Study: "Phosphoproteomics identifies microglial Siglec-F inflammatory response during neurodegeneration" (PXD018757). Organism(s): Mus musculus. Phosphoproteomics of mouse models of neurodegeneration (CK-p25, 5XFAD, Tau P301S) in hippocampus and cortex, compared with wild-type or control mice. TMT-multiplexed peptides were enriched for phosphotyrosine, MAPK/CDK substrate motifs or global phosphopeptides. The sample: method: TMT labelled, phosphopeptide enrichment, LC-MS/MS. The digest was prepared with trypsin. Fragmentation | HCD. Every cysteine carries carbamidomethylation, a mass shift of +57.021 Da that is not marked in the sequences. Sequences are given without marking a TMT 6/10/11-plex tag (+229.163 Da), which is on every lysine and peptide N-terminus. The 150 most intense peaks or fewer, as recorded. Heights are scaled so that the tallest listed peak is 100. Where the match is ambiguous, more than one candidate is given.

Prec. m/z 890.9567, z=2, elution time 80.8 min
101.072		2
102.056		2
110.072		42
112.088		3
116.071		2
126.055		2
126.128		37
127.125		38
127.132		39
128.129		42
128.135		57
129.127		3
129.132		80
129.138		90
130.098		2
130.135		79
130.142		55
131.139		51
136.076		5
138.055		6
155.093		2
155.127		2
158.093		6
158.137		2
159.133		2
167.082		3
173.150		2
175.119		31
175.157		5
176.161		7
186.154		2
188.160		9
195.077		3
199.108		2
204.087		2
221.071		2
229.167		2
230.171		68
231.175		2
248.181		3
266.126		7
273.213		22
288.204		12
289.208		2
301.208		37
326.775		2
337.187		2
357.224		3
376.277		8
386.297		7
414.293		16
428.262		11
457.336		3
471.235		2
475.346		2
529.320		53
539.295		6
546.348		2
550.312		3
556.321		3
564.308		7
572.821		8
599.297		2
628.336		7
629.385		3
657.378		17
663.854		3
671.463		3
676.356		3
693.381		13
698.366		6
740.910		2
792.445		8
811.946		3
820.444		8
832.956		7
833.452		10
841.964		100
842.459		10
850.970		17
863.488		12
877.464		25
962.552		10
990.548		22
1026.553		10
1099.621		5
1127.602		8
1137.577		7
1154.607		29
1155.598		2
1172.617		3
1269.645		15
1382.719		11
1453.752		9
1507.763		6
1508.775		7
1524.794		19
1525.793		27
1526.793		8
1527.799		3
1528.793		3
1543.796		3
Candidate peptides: {"ALDQYGLHQAS(+79.97)IR": "confident"}
PTMs: phosphorylation on S11
Calculated monoisotopic mass: 1779.8872 Da
Precursor mass error: +6.5 ppm
Share of listed intensity explained: 83%
Bond coverage: 12 of 12
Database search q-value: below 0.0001
Species: Mus musculus
Precursor neutral mass: 1779.899 Da
Residues whose order the peaks leave open: none
Peaks accounted for: precursor-H3PO4++ 841.964, reporter ion 129.138, reporter ion 129.132, reporter ion 130.135, cleaved tag 230.171, reporter ion 128.135, reporter ion 130.142, b3 529.320, reporter ion 131.139, imm. H 110.072, reporter ion 128.129, reporter ion 127.132, reporter ion 127.125, reporter ion 126.128, b1 301.208, y1 175.119, y10-H3PO4 1154.607, b6 877.464, a1 273.213, b7 990.548, b4 657.378, b2 414.293, y11-H3PO4 1269.645, y6-H3PO4 693.381, y2 288.204, y8-H3PO4 863.488, y12-H3PO4 1382.719, y4-H3PO4 428.262, y9-H3PO4 1026.553, precursor-H3PO4++ isotope 842.459, a7 962.552, b5 820.444, a5 792.445, b8 1127.602, a2 386.297, b9++ 628.336, b8++ 564.308, internal HQ 266.126, y1-NH3 158.093, b11-H3PO4++ 698.366, imm. Y 136.076, imm. R-NH3 112.088, b10++ 663.854, y3-H3PO4 357.224, y5-H3PO4 556.321, reporter ion 129.127, a4 629.385, cleaved tag isotope 231.175, y2 isotope 289.208, imm. Q 101.072, internal YGLH 471.235